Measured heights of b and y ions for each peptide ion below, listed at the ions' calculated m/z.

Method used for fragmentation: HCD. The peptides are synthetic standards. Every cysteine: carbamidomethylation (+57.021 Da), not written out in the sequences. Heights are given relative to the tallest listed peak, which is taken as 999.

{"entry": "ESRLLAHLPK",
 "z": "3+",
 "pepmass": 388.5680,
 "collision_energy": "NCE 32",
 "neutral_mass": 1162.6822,
 "mzs": [147.113, 243.637, 244.166, 247.658, 283.176, 357.250, 373.183, 404.227, 460.769, 486.267, 494.309, 509.296, 517.827, 565.346, 599.351, 670.388, 807.447, 920.531],
 "intensities": [420, 20, 999, 370, 70, 310, 250, 440, 70, 260, 90, 40, 50, 110, 290, 949, 230, 30],
 "ann": ["y_1", "b_4++", "y_2", "y_4++", "y_5++", "y_3", "b_3", "b_7++", "b_8++", "b_4", "y_4", "b_9++", "y_9++", "y_5", "b_5", "b_6", "b_7", "b_8"]}

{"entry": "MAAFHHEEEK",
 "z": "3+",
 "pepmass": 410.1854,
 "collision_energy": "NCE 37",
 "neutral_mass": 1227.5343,
 "mzs": [147.113, 203.085, 274.122, 276.155, 336.153, 404.683, 405.198, 421.190, 478.217, 513.736, 534.241, 549.254, 671.299, 808.358, 955.427],
 "intensities": [809, 240, 80, 450, 140, 480, 350, 20, 80, 50, 470, 30, 999, 290, 60],
 "ann": ["y_1", "b_2", "b_3", "y_2", "y_5++", "y_6++", "y_3", "b_4", "y_7++", "y_8++", "y_4", "y_9++", "y_5", "y_6", "y_7"]}

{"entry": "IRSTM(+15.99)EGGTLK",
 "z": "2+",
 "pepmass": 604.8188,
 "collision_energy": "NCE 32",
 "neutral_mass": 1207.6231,
 "mzs": [147.113, 260.197, 270.192, 357.224, 361.245, 367.679, 396.189, 418.266, 424.700, 458.272, 475.224, 475.287, 604.330, 605.308, 734.350, 791.372, 848.393, 939.445, 949.441, 1062.525],
 "intensities": [370, 170, 30, 20, 40, 20, 40, 30, 30, 20, 30, 90, 360, 999, 70, 40, 90, 60, 250, 120],
 "ann": ["y_1", "y_2", "b_2", "b_3", "y_3", "b_6++", "b_7++", "y_4", "b_8++", "b_4", "b_9++", "y_5", "y_6", "b_5", "b_6", "b_7", "b_8", "y_9", "b_9", "b_10"]}

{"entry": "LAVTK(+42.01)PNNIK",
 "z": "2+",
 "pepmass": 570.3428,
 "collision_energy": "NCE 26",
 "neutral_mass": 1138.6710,
 "mzs": [147.113, 185.128, 260.197, 284.197, 374.240, 378.224, 385.245, 428.748, 478.282, 488.283, 513.801, 555.350, 585.336, 755.441, 856.489, 880.489, 955.557, 993.573, 1026.594],
 "intensities": [40, 430, 20, 140, 20, 90, 80, 290, 519, 20, 60, 80, 999, 280, 699, 10, 300, 10, 80],
 "ann": ["y_1", "b_2", "y_2", "b_3", "y_3", "y_6++", "b_4", "y_7++", "y_8++", "y_4", "y_9++", "b_5", "y_5", "y_6", "y_7", "b_8", "y_8", "b_9", "y_9"]}

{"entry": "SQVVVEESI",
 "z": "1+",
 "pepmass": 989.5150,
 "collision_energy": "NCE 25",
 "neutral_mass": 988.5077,
 "mzs": [216.098, 219.134, 315.166, 348.177, 414.235, 477.219, 513.303, 576.288, 642.346, 675.356, 771.388, 774.424, 858.420],
 "intensities": [230, 20, 699, 70, 999, 70, 589, 190, 400, 110, 370, 40, 260],
 "ann": ["b_2", "y_2", "b_3", "y_3", "b_4", "y_4", "b_5", "y_5", "b_6", "y_6", "b_7", "y_7", "b_8"]}

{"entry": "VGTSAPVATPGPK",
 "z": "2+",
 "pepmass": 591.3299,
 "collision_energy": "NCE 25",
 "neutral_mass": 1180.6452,
 "mzs": [157.097, 258.145, 345.177, 383.727, 416.214, 419.245, 499.287, 513.285, 570.325, 669.393, 766.446, 837.483, 924.515, 1025.563, 1082.584],
 "intensities": [20, 50, 20, 120, 170, 30, 20, 30, 30, 20, 999, 100, 90, 20, 30],
 "ann": ["b_2", "b_3", "b_4", "y_8++", "b_5", "y_9++", "y_5", "y_11++", "y_6", "y_7", "y_8", "y_9", "y_10", "y_11", "y_12"]}

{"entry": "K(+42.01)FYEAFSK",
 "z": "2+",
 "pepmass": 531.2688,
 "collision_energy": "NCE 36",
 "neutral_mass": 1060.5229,
 "mzs": [147.113, 234.145, 318.181, 381.213, 452.250, 481.245, 581.293, 610.287, 681.324, 744.356, 891.425],
 "intensities": [220, 589, 330, 440, 529, 160, 320, 50, 30, 999, 480],
 "ann": ["y_1", "y_2", "b_2", "y_3", "y_4", "b_3", "y_5", "b_4", "b_5", "y_6", "y_7"]}

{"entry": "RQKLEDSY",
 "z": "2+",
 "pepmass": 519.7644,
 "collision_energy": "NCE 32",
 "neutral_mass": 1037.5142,
 "mzs": [182.081, 269.113, 285.167, 328.198, 385.711, 413.262, 429.227, 526.346, 655.389, 770.416, 857.448],
 "intensities": [859, 500, 220, 519, 639, 380, 629, 509, 999, 869, 360],
 "ann": ["y_1", "y_2", "b_2", "b_5++", "b_6++", "b_3", "b_7++", "b_4", "b_5", "b_6", "b_7"]}

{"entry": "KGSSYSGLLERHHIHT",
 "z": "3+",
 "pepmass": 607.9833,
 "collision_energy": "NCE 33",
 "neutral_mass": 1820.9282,
 "mzs": [120.066, 186.124, 257.124, 273.156, 370.208, 400.717, 465.239, 507.267, 523.251, 589.812, 606.833, 644.326, 650.349, 658.341, 667.305, 726.871, 731.881, 775.397, 780.389, 783.413, 800.427, 818.913, 847.424, 893.473, 929.470, 1042.554],
 "intensities": [178, 110, 999, 27, 123, 41, 14, 110, 27, 68, 41, 110, 110, 178, 41, 671, 68, 137, 41, 588, 27, 137, 493, 27, 41, 41],
 "ann": ["y_1", "b_2", "y_2", "b_3", "y_3", "y_6++", "y_7++", "y_4", "b_5", "b_11++", "y_10++", "y_5", "y_11++", "b_12++", "b_7", "b_13++", "y_12++", "y_13++", "b_8", "b_14++", "y_6", "y_14++", "y_15++", "b_9", "y_7", "y_8"]}

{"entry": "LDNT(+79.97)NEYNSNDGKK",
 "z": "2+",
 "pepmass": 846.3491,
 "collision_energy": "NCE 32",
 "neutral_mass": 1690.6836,
 "mzs": [147.113, 229.118, 275.208, 332.229, 343.161, 447.256, 561.299, 584.765, 648.331, 732.294, 762.374, 767.261, 789.807, 925.437, 1054.480, 1168.523],
 "intensities": [220, 270, 80, 340, 180, 110, 170, 100, 490, 200, 569, 110, 110, 999, 490, 460],
 "ann": ["y_1", "b_2", "y_2", "y_3", "b_3", "y_4", "y_5", "y_10++", "y_6", "y_12++", "y_7", "b_6", "y_13++", "y_8", "y_9", "y_10"]}

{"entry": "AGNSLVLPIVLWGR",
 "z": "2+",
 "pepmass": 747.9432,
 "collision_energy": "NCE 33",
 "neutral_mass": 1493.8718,
 "mzs": [129.066, 175.119, 232.140, 243.109, 330.141, 418.220, 420.758, 443.225, 531.304, 542.293, 630.372, 655.377, 743.456, 840.509, 953.593, 1052.661, 1165.746, 1252.778],
 "intensities": [20, 30, 50, 70, 100, 50, 20, 90, 60, 60, 40, 20, 20, 999, 629, 579, 110, 50],
 "ann": ["b_2", "y_1", "y_2", "b_3", "b_4", "y_3", "y_7++", "b_5", "y_4", "b_6", "y_5", "b_7", "y_6", "y_7", "y_8", "y_9", "y_10", "y_11"]}

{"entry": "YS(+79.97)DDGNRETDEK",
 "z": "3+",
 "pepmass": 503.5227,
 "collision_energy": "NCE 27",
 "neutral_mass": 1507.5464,
 "mzs": [147.113, 276.155, 331.069, 391.182, 474.723, 492.230, 532.236, 589.750, 617.206, 673.249],
 "intensities": [200, 999, 120, 30, 370, 40, 549, 450, 190, 539],
 "ann": ["y_1", "y_2", "b_2", "y_3", "y_8++", "y_4", "y_9++", "y_10++", "b_10++", "y_11++"]}